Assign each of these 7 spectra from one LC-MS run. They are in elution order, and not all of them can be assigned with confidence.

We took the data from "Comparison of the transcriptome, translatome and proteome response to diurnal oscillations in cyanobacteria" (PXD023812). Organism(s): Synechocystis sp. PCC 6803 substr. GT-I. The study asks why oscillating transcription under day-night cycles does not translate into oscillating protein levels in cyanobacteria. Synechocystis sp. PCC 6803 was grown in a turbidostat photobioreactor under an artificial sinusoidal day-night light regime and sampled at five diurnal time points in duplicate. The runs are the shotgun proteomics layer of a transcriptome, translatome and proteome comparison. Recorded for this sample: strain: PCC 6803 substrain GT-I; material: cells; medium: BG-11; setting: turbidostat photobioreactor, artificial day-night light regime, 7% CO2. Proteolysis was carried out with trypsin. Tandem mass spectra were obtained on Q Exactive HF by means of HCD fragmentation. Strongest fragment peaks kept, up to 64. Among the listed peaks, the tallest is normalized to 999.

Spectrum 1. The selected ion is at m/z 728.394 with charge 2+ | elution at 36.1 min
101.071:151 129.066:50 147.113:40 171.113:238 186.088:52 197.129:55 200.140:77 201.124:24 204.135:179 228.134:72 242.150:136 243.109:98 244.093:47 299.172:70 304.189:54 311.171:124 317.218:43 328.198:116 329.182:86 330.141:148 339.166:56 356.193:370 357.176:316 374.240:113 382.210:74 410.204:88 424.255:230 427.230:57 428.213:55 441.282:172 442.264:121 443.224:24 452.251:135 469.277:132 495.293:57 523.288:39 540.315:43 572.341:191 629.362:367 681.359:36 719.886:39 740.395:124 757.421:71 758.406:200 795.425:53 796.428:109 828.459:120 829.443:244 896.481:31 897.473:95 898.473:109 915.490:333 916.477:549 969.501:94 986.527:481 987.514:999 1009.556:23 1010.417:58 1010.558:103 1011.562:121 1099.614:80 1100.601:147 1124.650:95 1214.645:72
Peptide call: LGANIASAQ(deam)GPTGLGK - 90%
Ion assignments:
mz,ion
147.11,y1
204.14,y2
317.22,y3
374.24,y4
572.34,y6
629.36,y7
758.41,y8
829.44,y9
916.48,y10
987.51,y11
1100.60,y12
1214.65,y13
171.11,b2
242.15,b3
356.19,b4
469.28,b5
540.32,b6
740.40,y8-H2O
898.47,y10-H2O
969.50,y11-H2O
339.17,b4-NH3
452.25,b5-NH3
523.29,b6-NH3
681.36,b8-NH3
328.20,a4
441.28,a5
719.89,precursor-NH3++
101.07,int GA-CO
129.07,int GA
186.09,int AN
200.14,int NI-CO
228.13,int NI
243.11,int GAN
299.17,int ANI
329.18,int TGLG

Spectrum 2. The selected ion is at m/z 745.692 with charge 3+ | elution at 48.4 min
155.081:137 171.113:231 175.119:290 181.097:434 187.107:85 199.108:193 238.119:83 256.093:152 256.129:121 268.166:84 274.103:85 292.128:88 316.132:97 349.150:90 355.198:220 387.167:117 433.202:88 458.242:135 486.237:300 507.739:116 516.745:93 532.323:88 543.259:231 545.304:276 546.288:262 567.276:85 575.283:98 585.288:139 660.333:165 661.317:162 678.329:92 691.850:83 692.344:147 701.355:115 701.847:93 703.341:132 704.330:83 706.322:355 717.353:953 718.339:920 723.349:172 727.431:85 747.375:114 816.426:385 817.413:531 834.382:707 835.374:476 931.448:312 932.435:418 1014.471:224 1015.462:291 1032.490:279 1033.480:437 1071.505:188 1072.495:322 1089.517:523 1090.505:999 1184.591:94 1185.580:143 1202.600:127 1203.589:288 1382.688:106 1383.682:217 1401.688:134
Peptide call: MPSAVGYQPTLGTDVGDLQ(deam)ER - 95%
Ion assignments:
mz,ion
175.12,y1
433.20,y3
546.29,y4
661.32,y5
718.34,y6
817.41,y7
932.44,y8
1033.48,y9
1090.51,y10
1203.59,y11
1401.69,y13
701.36,y13++
316.13,b3
387.17,b4
486.24,b5
543.26,b6
706.32,b7
834.38,b8
931.45,b9
1032.49,b10
1202.60,b12
1072.50,y10-H2O
1383.68,y13-H2O
692.34,y13-H2O++
1014.47,b10-H2O
1015.46,b10-NH3
1184.59,b12-H2O
1185.58,b12-NH3
458.24,a5
678.33,a7
171.11,int AV
181.10,int PT-H2O
199.11,int PT
238.12,int PSA-H2O
256.09,int GTD-H2O
256.13,int PSA
274.10,int GTD
292.13,int YQ
349.15,int GYQ
355.20,int PSAV
575.28,int PSAVGY
585.29,int PTLGTD

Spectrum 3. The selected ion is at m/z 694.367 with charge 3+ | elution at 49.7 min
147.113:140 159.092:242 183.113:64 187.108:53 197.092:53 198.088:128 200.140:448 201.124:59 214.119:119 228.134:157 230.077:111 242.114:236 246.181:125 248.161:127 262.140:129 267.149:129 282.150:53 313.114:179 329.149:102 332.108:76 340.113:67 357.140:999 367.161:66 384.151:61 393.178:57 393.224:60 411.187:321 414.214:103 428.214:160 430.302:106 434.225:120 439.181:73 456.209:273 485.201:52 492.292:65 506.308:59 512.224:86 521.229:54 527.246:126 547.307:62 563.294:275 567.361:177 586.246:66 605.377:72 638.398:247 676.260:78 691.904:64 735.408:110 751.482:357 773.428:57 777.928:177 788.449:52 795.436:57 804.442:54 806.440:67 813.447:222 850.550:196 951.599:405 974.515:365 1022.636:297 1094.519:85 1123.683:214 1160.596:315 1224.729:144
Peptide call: (+26)-TNDVAGDGTTTATVLAHAIVK - 85%
Ion assignments:
mz,ion
147.11,y1
246.18,y2
430.30,y4
567.36,y5
638.40,y6
751.48,y7
850.55,y8
951.60,y9
1022.64,y10
1123.68,y11
1224.73,y12
691.90,y14++
777.93,y16++
813.45,y17++
242.11,b2
357.14,b3
456.21,b4
527.25,b5
804.44,y17-H2O++
340.11,b3-NH3
439.18,b4-NH3
214.12,a2
329.15,a3
428.21,a4
183.11,int TV-H2O
201.12,int TV
228.13,int VAG
230.08,int ND
393.22,int LAHA

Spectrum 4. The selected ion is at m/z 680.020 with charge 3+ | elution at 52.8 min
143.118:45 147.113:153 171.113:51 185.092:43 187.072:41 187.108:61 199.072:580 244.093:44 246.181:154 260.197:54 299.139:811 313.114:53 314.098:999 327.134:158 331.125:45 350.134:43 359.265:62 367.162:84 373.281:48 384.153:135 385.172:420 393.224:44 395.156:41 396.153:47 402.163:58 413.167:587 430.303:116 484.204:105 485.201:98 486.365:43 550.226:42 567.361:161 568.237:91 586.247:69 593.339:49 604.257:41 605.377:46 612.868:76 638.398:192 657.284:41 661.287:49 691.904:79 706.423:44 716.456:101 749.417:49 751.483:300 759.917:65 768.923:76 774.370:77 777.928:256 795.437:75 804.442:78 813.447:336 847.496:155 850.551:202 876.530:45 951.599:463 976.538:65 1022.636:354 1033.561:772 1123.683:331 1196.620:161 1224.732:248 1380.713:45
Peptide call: TN(-nh3)DVAGDGTTTATVLAHAIVK - 75%
Ion assignments:
mz,ion
147.11,y1
246.18,y2
359.27,y3
430.30,y4
567.36,y5
638.40,y6
751.48,y7
850.55,y8
951.60,y9
1022.64,y10
1123.68,y11
1224.73,y12
612.87,y12++
691.90,y14++
749.42,y15++
777.93,y16++
813.45,y17++
199.07,b2
314.10,b3
413.17,b4
484.20,b5
768.92,y16-H2O++
804.44,y17-H2O++
395.16,b4-H2O
385.17,a4
143.12,int VA-CO
171.11,int VA
244.09,int AGD
331.13,int GDGT
393.22,int LAHA

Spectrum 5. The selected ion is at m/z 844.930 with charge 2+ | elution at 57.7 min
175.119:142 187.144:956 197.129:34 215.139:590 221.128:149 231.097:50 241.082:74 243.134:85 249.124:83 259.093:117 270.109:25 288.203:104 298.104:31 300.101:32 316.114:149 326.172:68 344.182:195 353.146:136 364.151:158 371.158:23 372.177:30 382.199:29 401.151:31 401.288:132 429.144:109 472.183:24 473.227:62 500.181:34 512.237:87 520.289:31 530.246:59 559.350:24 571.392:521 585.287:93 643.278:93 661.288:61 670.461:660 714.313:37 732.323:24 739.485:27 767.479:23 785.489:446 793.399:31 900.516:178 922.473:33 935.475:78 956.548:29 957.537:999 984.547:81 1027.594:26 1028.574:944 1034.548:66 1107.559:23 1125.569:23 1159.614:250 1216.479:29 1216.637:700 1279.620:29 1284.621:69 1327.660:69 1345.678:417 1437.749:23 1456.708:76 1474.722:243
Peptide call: TLEEGMAGDN(deam)VGLLLR - 99%
Ion assignments:
mz,ion
175.12,y1
288.20,y2
401.29,y3
571.39,y5
670.46,y6
785.49,y7
900.52,y8
957.54,y9
1028.57,y10
1159.61,y11
1216.64,y12
1345.68,y13
1474.72,y14
215.14,b2
344.18,b3
473.23,b4
530.25,b5
661.29,b6
732.32,b7
1327.66,y13-H2O
1456.71,y14-H2O
197.13,b2-H2O
326.17,b3-H2O
512.24,b5-H2O
643.28,b6-H2O
714.31,b7-H2O
187.14,a2
231.10,int EE-CO
241.08,int EE-H2O
243.13,int LE
259.09,int EE
298.10,int EEG-H2O
316.11,int EEG
372.18,int LEE

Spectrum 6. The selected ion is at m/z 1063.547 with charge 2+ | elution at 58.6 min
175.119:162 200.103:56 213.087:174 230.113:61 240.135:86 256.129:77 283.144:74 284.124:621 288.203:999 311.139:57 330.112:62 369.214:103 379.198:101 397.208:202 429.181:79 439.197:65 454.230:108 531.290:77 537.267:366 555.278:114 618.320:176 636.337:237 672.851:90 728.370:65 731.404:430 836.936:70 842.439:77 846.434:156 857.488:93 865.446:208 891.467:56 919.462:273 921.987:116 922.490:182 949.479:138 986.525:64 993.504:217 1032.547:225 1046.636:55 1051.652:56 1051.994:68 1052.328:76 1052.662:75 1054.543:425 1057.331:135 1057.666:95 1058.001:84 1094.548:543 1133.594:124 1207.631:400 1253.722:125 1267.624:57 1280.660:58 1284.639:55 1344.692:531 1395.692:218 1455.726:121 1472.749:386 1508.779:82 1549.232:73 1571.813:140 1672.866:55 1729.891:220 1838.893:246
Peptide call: (+26)-EGAIGTVQHLTFDLSAGDLR - 80%
Ion assignments:
mz,ion
175.12,y1
288.20,y2
531.29,y5
618.32,y6
731.40,y7
846.43,y8
993.50,y9
1094.55,y10
1207.63,y11
1344.69,y12
672.85,y12++
1472.75,y13
1571.81,y14
1672.87,y15
836.94,y15++
1729.89,y16
865.45,y16++
921.99,y17++
213.09,b2
284.12,b3
397.21,b4
454.23,b5
555.28,b6
919.46,b9
1032.55,b10
1133.59,b11
1280.66,b12
1395.69,b13
1508.78,b14
1838.89,b18
1455.73,y13-NH3
728.37,y13-NH3++
379.20,b4-H2O
537.27,b6-H2O
636.34,b7-H2O
256.13,a3
369.21,a4
891.47,a9
1054.54,precursor-H2O++
922.49,y17++ iso1

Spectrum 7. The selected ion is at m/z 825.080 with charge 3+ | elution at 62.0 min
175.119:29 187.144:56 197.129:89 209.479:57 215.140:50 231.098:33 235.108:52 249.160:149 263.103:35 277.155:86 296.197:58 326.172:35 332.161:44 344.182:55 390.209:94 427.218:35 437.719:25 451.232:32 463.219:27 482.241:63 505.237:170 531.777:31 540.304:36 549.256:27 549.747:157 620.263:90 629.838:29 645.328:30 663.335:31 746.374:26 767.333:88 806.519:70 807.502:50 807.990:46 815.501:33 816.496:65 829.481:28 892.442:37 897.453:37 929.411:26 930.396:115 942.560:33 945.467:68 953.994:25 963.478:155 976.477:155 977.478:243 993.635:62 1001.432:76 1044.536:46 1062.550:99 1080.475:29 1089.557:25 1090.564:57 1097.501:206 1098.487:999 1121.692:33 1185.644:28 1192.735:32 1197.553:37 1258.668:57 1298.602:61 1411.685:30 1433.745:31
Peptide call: YLGETVTQAVITVPAYFN(deam)DSQR - 99%
Ion assignments:
mz,ion
175.12,y1
390.21,y3
505.24,y4
620.26,y5
767.33,y6
930.40,y7
1001.43,y8
1098.49,y9
549.75,y9++
1197.55,y10
1298.60,y11
1411.69,y12
277.16,b2
463.22,b4
663.34,b6
892.44,b8
963.48,b9
1062.55,b10
1080.48,y9-H2O
645.33,b6-H2O
746.37,b7-H2O
945.47,b9-H2O
1044.54,b10-H2O
1258.67,b12-H2O
249.16,a2
187.14,int IT-CO
197.13,int VP
215.14,int IT
231.10,int ET
235.11,int AY
263.10,int FN(deam)
332.16,int PAY